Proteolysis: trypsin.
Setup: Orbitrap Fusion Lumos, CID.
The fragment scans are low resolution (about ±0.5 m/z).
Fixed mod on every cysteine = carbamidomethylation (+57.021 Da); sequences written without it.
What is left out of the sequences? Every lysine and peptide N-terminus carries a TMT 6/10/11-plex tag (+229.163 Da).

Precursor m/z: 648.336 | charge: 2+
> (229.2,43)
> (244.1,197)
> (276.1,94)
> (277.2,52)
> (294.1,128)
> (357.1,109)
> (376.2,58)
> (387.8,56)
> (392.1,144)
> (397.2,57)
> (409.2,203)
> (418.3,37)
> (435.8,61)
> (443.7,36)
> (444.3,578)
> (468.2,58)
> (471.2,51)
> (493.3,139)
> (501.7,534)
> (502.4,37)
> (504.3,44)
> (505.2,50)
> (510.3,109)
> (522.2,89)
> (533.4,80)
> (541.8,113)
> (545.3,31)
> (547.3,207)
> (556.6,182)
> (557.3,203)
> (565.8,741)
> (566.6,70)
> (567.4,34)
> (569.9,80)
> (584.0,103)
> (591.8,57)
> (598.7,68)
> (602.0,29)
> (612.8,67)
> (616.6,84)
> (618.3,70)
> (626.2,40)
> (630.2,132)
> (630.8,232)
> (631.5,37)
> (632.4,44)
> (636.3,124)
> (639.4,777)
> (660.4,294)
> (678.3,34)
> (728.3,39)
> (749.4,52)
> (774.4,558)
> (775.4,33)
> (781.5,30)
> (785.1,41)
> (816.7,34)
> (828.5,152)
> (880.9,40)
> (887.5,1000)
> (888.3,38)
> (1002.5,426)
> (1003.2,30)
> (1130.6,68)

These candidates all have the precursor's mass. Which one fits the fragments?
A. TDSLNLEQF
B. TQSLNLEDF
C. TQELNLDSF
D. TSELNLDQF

It's D: TSELNLDQF.

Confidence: 0.99
Fragment annotation: 276.1 is y2-H2O, 294.1 is y2, 392.1 is y3-NH3, 409.2 is y3, 418.3 is b2, 504.3 is y4-H2O, 505.2 is y4-NH3, 522.2 is y4, 547.3 is b3, 618.3 is y5-H2O, 632.4 is a4, 636.3 is y5, 639.4 is parent-H2O++, 660.4 is b4, 749.4 is y6, 774.4 is b5, 775.4 is b5 M+1, 887.5 is b6, 888.3 is b6 M+1, 1002.5 is b7, 1130.6 is b8